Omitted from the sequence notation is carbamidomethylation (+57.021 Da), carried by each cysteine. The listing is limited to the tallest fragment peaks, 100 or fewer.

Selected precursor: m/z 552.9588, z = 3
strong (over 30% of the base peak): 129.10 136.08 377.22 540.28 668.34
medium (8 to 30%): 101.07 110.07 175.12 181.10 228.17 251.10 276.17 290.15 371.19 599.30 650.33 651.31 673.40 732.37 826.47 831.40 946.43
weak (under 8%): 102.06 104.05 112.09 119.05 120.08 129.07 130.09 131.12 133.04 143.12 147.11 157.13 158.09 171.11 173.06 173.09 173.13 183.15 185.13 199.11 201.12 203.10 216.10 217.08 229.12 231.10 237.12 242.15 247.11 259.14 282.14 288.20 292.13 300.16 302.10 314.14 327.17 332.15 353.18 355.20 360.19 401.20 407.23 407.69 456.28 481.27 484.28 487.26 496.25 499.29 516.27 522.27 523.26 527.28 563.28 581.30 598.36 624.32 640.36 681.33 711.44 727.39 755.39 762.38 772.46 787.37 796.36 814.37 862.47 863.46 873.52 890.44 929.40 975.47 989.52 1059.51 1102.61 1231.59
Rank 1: VKPTTALDYQYTTR
Conf.: very strong, 98%
Modified residues: none
Elemental formula: C74H117N19O24
Calculated mass: 1655.8519 Da
Share of listed intensity explained: 66%
Bonds covered: 9 of 13
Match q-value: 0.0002
From protein: Cytoplasmic dynein 2 light intermediate chain 1 (Tb11.01.8570, Q381A5)
Organism: Trypanosoma brucei
Observed mass: 1655.855 Da
Stretches of unproven order: V1-K2, P3-A6
Assigned peaks: 175.12 y(1); 276.17 y(2); 377.22 y(3); 540.28 y(4); 668.34 y(5); 831.40 y(6); 946.43 y(7); 1059.51 y(8); 228.17 b(2); 598.36 b(6); 711.44 b(7); 826.47 b(8); 158.09 y(1)-17; 259.14 y(2)-17; 360.19 y(3)-17; 522.27 y(4)-18; 650.33 y(5)-18; 651.31 y(5)-17; 814.37 y(6)-17; 407.69 y(6)-17(2+); 929.40 y(7)-17; 157.13 int(AL-28); 171.11 int(PT-28); 173.09 int(TA); 181.10 int(PT-18); 185.13 int(AL); 199.11 int(PT); 201.12 int(LD-28); 203.10 int(TT); 229.12 int(LD); 282.14 int(PTT-18); 292.13 int(YQ); 300.16 int(PTT); 371.19 int(PTTA); 401.20 int(TALD); 484.28 int(PTTAL); 599.30 int(PTTALD); 101.07 imm. Q; 112.09 imm. R-17; 136.08 imm. Y

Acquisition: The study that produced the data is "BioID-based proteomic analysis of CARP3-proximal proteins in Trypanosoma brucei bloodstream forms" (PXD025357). Derived from Trypanosoma brucei. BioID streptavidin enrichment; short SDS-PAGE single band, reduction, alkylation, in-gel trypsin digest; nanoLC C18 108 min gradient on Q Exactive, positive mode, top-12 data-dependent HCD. Recorded for this sample: material: cells; time: bloodstream form. Proteins were digested with trypsin. Instrument = Q Exactive. These are deconvoluted peaks, so an ion of higher charge, the precursor included, can appear at its 1+ m/z.